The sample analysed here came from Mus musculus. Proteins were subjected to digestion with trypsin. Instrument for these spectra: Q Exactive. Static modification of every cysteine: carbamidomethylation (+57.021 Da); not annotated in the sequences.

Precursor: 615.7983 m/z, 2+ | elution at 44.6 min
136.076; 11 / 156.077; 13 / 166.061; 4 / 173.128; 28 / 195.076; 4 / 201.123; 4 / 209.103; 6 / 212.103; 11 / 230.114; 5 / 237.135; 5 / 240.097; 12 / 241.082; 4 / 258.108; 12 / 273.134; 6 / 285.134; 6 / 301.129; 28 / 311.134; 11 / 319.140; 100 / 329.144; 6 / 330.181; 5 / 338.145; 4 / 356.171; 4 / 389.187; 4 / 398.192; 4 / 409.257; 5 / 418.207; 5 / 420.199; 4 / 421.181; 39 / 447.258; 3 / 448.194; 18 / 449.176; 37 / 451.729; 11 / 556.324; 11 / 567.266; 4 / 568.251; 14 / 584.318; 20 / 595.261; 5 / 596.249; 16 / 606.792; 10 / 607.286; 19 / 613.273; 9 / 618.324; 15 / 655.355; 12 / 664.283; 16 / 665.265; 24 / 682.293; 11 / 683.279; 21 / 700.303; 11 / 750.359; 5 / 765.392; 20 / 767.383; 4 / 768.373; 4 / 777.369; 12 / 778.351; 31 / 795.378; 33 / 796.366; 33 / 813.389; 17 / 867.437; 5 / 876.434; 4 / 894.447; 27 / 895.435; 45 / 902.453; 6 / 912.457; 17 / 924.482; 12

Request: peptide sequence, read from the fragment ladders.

The 2+ precursor ion, m/z 615.7983, has neutral mass 1229.582 Da.

Starting from water plus a proton (19.018), the y series reads from the C-terminus:
y2 319.140: +300.122 = a gap, perhaps H + Y, or N + W
y3 418.207: +99.067 = V
y5 618.324: +200.117 = a gap, perhaps L/I + S, or T + V
y6 765.392: +147.068 = F
y7 902.453: +137.061 = H
The last y ion falls 328.14 short of MH+, which corresponds to unidentified residues

b series, N-terminal residue first, counted from a proton (1.007):
b2 258.108: +257.101 = a gap, perhaps A + W, or C(+57.02) + P, or E + Q
b3 329.144: +71.036 = A
b5 613.273: +284.129 = a gap, perhaps F + H
b6 700.303: +87.030 = S
b7 813.389: +113.086 = L/I
b8 912.457: +99.068 = V
From the last b ion up to MH+ less water: 300.12 = a gap, perhaps H + Y, or N + W

Reading, N- to C-terminus: {257.101}AHFSLV{300.122} (unresolved stretches are given as masses). L = Leu or Ile.

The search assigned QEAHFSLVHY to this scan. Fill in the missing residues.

QE weighs 257.101, for the gap of 257.101.
HY weighs 300.122, for the gap of 300.122.
The peptide's calculated mass is 1229.583 Da.

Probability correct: 0.99
Fragment ions: imm(Y) (136.076), int SL-CO (173.128), int SL (201.123), int AH (209.103), a2 (230.114), int VH (237.135), b2-H2O (240.097), b2-NH3 (241.082), b2 (258.108), int HF (285.134), y2-H2O (301.129), b3-H2O (311.134), y2 (319.140), b3 (329.144), int EAH (338.145), int AHF (356.171), b7-H2O^2 (398.192), y3 (418.207), int FSLV (447.258), b4-H2O (448.194), b4-NH3 (449.176), y7^2 (451.729), b5-H2O (595.261), b5-NH3 (596.249), p-H2O^2 (606.792), p-NH3^2 (607.286), b5 (613.273), y5 (618.324), b6-H2O (682.293), b6-NH3 (683.279), b6 (700.303), y6 (765.392), b7-H2O (795.378), b7-NH3 (796.366), b7 (813.389), b8-H2O (894.447), b8-NH3 (895.435), y7 (902.453), b8 (912.457)